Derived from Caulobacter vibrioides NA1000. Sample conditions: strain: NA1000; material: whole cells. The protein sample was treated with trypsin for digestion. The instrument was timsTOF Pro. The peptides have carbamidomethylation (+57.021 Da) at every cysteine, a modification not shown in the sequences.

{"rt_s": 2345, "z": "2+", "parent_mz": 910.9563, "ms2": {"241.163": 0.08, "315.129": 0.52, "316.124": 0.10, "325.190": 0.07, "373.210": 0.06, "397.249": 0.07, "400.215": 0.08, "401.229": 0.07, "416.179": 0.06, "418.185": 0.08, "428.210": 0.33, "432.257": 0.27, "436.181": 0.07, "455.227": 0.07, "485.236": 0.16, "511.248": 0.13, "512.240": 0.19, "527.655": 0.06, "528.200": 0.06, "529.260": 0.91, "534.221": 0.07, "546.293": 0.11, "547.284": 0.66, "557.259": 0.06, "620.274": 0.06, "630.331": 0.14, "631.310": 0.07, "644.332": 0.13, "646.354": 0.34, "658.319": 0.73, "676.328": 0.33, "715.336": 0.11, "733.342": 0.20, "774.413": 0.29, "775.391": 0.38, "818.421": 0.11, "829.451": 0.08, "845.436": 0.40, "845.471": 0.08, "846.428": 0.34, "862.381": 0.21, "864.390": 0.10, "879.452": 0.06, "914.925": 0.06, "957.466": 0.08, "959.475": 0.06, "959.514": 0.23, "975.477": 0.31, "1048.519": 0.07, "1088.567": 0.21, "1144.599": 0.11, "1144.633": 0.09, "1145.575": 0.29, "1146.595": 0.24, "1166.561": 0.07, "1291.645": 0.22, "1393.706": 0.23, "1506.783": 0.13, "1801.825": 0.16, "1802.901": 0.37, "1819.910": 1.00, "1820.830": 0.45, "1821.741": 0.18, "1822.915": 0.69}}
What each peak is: y4 432.257, y5 +N(+0.98) 547.284, y6 +V 646.354, y7 +E 775.391, y8 +A 846.428, y9 +L 959.514, y10 +E 1088.567, y11 +G 1145.575, y13 +TF 1393.706, y14 +I 1506.783, b3 +GEQ 315.129, b4 +I 428.210, b5 +T 529.260, b6 +F 676.328, b7 +G 733.342, b8 +E 862.381, b9 +L 975.477, b5-H2O 511.248, b5-NH3 512.240, b6-H2O 658.319, b7-H2O 715.336, b9-H2O 957.466, a4 400.215
Proposed peptide: GEQITFGELAEVN(+0.98)GTVR [firm]
Modifications: deamidation on N13
Formula: C78H125N21O29
Precursor mass error: +1.6 ppm
Intensity explained: 52%
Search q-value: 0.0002
Protein match: Protein translocase subunit SecD (secD, A0A0H3C9Q4)
Location: 84-100
Order not fixed by the main ion series: G1-Q3, G14-R17